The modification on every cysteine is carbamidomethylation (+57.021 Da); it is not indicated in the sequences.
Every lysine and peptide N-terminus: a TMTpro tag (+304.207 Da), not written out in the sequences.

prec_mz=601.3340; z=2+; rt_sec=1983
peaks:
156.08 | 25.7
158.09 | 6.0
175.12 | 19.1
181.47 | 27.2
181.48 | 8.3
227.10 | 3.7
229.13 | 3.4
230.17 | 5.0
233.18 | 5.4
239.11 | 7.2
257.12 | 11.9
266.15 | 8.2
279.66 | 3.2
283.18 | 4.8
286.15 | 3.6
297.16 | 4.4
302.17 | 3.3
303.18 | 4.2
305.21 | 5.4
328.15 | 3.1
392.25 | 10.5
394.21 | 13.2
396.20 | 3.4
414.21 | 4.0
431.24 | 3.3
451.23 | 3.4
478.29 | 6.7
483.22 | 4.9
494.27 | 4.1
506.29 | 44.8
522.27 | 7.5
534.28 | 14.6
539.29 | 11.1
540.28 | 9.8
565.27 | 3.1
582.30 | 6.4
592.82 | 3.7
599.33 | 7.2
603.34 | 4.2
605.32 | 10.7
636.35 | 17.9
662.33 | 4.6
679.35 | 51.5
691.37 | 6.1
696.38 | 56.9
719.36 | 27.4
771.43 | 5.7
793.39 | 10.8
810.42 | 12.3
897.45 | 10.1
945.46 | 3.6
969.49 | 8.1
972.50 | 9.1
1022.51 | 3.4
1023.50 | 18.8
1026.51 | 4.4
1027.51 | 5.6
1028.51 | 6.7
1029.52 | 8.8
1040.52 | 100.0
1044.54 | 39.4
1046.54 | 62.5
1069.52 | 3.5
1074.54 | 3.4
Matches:
  SNPPAQGAR: 99%
Modifications: only the fixed ones; Molecular formula: C44[13C]7H85N15[15N]2O16; Monoisotopic mass: 1200.6536 Da; Error: -0.1 ppm; Share of listed intensity explained: 39%; Cleavages seen: 6 of 8; Observed mass: 1200.653 Da; Peptide ends: one end was not made by the enzyme
Ions assigned: 696.38 y7; 679.35 y7-NH3; 506.29 b2; 175.12 y1; 394.21 internal-PPAQ; 810.42 y8; 257.12 internal-AQG; 793.39 y8-NH3; 392.25 b1; 266.15 internal-PPA; 522.27 internal-PPAQGA; 599.33 y6; 478.29 a2; 582.30 y6-NH3; 158.09 y1-NH3; 771.43 b5; 305.21 whole tag; 297.16 internal-PAQ; 303.18 y3; 603.34 b3; 414.21 y4-NH3; 592.82 precursor-NH3(2+); 286.15 y3-NH3; 451.23 internal-PPAQG; 229.13 y2-NH3; 431.24 y4

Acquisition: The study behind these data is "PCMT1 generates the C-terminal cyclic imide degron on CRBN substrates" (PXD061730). Species listed for the study: Homo sapiens and Mus musculus. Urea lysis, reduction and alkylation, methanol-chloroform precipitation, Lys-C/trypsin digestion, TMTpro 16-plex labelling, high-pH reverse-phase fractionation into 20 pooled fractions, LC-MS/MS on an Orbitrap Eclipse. Cleaved with trypsin. How were the spectra acquired? On Orbitrap Eclipse, using HCD.